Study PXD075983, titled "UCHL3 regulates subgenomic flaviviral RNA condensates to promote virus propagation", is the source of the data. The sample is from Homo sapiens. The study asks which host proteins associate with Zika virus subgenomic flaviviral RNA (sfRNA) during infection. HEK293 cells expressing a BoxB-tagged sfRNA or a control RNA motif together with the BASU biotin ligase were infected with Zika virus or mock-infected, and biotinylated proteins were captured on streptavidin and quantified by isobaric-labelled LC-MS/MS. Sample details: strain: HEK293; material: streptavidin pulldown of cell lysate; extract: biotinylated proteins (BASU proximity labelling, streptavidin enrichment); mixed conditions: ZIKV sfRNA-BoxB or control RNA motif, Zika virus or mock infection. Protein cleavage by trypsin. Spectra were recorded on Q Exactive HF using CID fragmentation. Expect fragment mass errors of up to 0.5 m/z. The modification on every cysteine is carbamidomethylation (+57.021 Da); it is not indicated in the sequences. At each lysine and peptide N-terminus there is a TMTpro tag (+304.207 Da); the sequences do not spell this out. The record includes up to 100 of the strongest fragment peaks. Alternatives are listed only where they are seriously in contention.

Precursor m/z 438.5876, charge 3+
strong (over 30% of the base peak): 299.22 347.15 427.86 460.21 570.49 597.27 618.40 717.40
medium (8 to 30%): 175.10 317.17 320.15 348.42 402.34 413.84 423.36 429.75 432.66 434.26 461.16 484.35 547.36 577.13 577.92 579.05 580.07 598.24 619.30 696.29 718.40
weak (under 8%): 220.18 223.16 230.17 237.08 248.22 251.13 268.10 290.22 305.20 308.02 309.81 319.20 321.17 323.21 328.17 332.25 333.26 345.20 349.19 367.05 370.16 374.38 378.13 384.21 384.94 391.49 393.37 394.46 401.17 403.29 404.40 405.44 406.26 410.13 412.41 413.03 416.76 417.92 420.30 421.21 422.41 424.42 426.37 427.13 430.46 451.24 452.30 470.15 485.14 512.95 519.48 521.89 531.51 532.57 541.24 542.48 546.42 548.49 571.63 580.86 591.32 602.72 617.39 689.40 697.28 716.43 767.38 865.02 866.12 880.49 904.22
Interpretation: EIAVHIGDR, very high, 99%
Mods: only the fixed ones
Molecular formula: C51[13C]7H97N15[15N]2O17
Theoretical neutral mass: 1312.7424 Da
Precursor mass error: -1.1 ppm
Cleavages seen: 7 of 8
Precursor neutral mass: 1312.741 Da
Order not shown by the fragments: G7-D8
Fragment assignments:
y1 175.10
y3 347.15
y4 460.21
y5 597.27
y5^2+ 299.22
y6 696.29
y7 767.38
y7^2+ 384.21
y8 880.49
b1 434.26
b2 547.36
b3 618.40
b4 717.40
b5^2+ 427.86
b6^2+ 484.35
b8^2+ 570.49
precursor-H2O^3+ 432.66
y4 isotope 461.16
b2 isotope 548.49
y5 isotope 598.24
b3 isotope 619.30
y6 isotope 697.28
b4 isotope 718.40